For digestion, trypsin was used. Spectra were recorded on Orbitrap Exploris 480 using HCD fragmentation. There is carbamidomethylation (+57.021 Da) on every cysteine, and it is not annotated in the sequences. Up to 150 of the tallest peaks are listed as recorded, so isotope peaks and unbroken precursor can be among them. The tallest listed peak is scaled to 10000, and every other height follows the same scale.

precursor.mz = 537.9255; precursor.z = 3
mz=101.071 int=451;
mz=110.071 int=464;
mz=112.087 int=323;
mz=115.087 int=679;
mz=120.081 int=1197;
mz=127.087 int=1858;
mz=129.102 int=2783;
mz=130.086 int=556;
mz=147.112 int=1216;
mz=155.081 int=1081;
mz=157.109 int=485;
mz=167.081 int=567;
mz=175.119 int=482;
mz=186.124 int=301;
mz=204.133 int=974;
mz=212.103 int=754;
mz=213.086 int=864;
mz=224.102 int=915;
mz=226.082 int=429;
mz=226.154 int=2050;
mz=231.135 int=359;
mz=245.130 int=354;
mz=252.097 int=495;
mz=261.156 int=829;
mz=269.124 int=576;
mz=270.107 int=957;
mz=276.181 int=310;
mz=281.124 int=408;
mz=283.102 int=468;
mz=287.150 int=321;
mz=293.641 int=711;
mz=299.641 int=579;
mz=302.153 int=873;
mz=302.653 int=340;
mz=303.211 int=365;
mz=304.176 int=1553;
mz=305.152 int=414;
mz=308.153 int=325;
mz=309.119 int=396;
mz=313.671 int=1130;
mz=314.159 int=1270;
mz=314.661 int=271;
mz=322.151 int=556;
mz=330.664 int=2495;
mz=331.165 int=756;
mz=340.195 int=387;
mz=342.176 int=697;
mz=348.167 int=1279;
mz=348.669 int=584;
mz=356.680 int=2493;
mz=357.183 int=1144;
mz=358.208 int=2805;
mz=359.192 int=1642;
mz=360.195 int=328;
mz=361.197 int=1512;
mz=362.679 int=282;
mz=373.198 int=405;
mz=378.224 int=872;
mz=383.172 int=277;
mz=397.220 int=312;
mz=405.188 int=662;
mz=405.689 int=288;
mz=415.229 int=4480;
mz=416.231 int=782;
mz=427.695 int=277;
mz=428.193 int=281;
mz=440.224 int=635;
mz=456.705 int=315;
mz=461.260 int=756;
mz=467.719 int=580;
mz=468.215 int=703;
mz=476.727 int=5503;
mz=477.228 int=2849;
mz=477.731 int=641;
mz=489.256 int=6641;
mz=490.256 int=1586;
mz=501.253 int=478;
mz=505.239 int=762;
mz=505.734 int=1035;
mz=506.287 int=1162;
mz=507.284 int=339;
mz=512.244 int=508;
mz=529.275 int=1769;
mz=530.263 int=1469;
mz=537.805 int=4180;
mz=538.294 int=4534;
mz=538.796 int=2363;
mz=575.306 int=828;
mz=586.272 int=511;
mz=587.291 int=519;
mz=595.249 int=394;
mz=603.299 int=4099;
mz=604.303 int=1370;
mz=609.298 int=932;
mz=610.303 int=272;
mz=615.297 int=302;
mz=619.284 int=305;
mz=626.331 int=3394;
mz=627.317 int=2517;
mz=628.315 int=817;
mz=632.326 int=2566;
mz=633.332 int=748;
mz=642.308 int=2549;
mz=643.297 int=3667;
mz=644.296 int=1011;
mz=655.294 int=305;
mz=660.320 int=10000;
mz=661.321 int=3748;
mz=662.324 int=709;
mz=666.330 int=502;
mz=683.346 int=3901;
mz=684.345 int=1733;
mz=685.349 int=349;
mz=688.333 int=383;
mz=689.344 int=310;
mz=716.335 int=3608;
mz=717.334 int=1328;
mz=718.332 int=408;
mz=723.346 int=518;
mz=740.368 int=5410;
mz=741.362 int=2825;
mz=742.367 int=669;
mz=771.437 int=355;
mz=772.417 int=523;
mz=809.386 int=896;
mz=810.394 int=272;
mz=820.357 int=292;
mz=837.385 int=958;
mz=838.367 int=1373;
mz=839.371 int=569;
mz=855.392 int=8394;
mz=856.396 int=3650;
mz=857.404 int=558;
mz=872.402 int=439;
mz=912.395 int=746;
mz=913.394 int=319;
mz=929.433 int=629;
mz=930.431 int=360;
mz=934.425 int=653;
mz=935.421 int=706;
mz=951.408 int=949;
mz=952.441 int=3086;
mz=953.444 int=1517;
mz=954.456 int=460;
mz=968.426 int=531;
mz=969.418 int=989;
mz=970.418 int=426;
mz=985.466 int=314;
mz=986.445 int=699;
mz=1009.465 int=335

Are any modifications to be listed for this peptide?
Yes, it is modified: deamidation on N8.

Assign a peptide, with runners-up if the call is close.
RFGQNGPN[Deamidated]GGPNGPGGK
ID confidence: firm

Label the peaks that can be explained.
b6 at 660.320 | y10 at 855.392 | b4 at 489.256 | y11^2 at 476.727 | y9 at 740.368 | y5 at 415.229 | b5 at 603.299 | y8 at 683.346 | b6 13C at 661.321 | b6-NH3 at 643.297 | y10 13C at 856.396 | y7 at 626.331 | y11 at 952.441 | y11^2 13C at 477.228 | y4 at 358.208 | y1-H2O at 129.102 | a6 at 632.326 | b6-H2O at 642.308 | b6^2 at 330.664 | int(GP-CO) at 127.087 | y6 at 529.275 | y8 13C at 684.345 | b4 13C at 490.256 | b2 at 304.176 | y11 13C at 953.444 | b3 at 361.197 | y10-NH3 at 838.367 | b5 13C at 604.303 | y1 at 147.112 | imm(F) at 120.081 | y7^2 at 313.671 | int(GP) at 155.081 | b6-NH3 13C at 644.296 | b10-NH3 at 969.418 | y2 at 204.133 | int(GPN[Deamidated]) at 270.107 | y7-NH3 at 609.298 | b5^2 at 302.153 | int(PN[Deamidated]) at 213.086 | y3 at 261.156 | a5 at 575.306 | y5 13C at 416.231 | y12^2 at 505.239 | b6^2 13C at 331.165 | a4 at 461.260 | int(PN) at 212.103 | a6 13C at 633.332 | b9-NH3 at 912.395 | b5-NH3^2 at 293.641 | b6 13C2 at 662.324 | y11-NH3 at 935.421 | y11-NH3^2 at 468.215 | b10 at 986.445 | y8^2 at 342.176 | y11^2 13C2 at 477.731 | b9 at 929.433 | int(NGP) at 269.124 | y10-NH3 13C at 839.371 | y10 13C2 at 857.404 | y1-NH3 at 130.086 | b6-NH3^2 at 322.151 | b10-H2O at 968.426 | y9-NH3 at 723.346 | b5-NH3 at 586.272 | y6-NH3 at 512.244 | imm(Q) at 101.071 | b8 at 872.402 | b10-NH3 13C at 970.418 | y7-NH3^2 at 305.152 | y4-H2O at 340.195 | b9 13C at 930.431 | b4^2 at 245.130 | y8 13C2 at 685.349 | b5^2 13C at 302.653 | y12 at 1009.465 | imm(R-NH3) at 112.087 | b2-NH3 at 287.150 | b9-NH3 13C at 913.394 | b9-NH3^2 at 456.705 | a2 at 276.181 | y2-H2O at 186.124 | b8-H2O^2 13C at 428.193 | b8-H2O^2 at 427.695 | y7-NH3 13C at 610.303